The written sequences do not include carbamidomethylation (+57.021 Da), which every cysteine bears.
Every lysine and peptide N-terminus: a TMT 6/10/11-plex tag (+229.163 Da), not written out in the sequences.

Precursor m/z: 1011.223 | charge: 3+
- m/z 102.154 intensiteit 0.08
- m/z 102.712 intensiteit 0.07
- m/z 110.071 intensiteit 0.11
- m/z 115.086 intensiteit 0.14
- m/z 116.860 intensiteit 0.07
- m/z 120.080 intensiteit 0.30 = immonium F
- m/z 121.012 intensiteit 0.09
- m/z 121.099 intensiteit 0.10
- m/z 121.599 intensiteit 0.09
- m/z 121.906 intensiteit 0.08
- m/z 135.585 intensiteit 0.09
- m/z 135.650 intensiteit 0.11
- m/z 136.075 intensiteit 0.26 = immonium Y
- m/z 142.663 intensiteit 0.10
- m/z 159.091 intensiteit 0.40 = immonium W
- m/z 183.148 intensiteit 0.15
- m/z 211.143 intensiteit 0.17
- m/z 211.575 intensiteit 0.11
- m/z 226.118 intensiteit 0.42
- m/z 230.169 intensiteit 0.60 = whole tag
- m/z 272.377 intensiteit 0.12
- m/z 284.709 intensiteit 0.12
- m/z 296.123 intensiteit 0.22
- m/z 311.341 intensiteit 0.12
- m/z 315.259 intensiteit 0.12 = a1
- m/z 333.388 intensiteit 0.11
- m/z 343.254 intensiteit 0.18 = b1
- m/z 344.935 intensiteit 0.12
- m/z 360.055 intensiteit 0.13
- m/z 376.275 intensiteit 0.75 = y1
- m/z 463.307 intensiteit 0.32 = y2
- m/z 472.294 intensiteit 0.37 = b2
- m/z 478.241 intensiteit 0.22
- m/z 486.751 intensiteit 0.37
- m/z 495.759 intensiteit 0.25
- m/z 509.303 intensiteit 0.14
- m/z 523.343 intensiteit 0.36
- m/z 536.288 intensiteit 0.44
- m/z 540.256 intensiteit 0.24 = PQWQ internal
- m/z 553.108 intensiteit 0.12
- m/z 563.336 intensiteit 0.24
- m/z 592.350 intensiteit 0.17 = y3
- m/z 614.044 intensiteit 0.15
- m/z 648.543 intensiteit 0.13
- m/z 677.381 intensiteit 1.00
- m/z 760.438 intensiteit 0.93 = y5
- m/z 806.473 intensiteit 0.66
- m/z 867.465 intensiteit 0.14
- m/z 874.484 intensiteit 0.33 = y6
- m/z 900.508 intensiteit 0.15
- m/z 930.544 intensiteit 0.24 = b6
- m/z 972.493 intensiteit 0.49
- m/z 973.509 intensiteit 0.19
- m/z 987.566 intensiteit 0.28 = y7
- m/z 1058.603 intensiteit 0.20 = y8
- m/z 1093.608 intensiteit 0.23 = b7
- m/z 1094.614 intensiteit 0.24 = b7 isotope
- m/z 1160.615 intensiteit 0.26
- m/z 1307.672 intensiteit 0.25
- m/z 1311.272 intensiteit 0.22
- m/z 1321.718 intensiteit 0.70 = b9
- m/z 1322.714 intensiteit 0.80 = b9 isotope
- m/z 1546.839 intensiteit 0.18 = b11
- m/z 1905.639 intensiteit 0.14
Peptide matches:
#1 IEPLTFYLDPQWQLALNPAESK (high, 99%)
Modified residues: only the fixed ones; Molecular formula: C137[13C]8H221N29[15N]2O39; Taxon: Felis catus; Residues the ladder does not order: P3-F6, L8-D9, P10-Q11, W12-L14, P18-A19

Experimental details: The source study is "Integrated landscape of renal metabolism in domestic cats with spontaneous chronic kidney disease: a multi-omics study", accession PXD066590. Sample source (organism): Felis catus. Recorded for this sample: material: kidney cortex. Proteins were subjected to digestion with trypsin. Instrument of acquisition: Orbitrap Fusion Lumos.